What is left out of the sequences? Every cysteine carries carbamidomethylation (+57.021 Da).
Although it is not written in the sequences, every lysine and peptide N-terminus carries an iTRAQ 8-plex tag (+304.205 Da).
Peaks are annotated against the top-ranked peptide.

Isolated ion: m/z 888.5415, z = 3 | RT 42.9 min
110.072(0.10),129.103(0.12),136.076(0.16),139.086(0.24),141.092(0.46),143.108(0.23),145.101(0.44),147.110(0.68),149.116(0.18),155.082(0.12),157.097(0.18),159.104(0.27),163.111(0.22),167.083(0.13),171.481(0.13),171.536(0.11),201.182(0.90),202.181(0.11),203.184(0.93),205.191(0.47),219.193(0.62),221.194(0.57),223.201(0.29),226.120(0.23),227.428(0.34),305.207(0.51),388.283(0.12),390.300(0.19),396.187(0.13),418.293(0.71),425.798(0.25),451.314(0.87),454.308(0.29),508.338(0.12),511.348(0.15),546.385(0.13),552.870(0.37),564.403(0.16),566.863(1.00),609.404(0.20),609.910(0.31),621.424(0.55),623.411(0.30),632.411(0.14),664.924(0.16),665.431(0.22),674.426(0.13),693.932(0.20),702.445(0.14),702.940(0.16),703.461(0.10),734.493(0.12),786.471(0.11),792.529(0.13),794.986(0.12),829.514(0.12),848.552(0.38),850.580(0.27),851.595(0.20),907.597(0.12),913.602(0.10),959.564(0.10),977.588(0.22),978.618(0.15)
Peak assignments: a1 at 390.300, b1 at 418.293, b2^2 at 425.798, y1 at 451.314, b3^2 at 454.308, y2-18 at 546.385, y2 at 564.403, b5^2 at 566.863, y3 at 621.424, b6^2 at 623.411, b7-18^2 at 664.924, b7-17^2 at 665.431, b8-17^2 at 693.932, b8^2 at 702.445, b8^2 13C at 702.940, y4 at 734.493, y6 at 848.552, b2 at 850.580, b3 at 907.597, y7-18 at 959.564, y7 at 977.588
What it could be:
- LKGPQITGPSVEGGLGLK - confident, 99%
Mods: only the fixed ones | Explained intensity: 36% | Protein: AHNAK nucleoprotein (AHNAK, A0A452EQJ4) | Organism: Capra hircus | Measured neutral mass: 2662.603 Da

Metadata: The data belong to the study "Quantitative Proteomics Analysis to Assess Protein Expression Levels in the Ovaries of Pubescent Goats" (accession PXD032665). Biological source: Capra hircus. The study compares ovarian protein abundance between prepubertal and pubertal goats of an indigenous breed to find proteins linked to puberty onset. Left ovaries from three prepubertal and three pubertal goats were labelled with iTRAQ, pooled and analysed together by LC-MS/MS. Experimental condition: strain: Anhui white goat; material: ovary; itraq mix: prepubertal and pubertal ovaries. The sample was digested using trypsin. The experiment used Q Exactive HF as its mass spectrometer.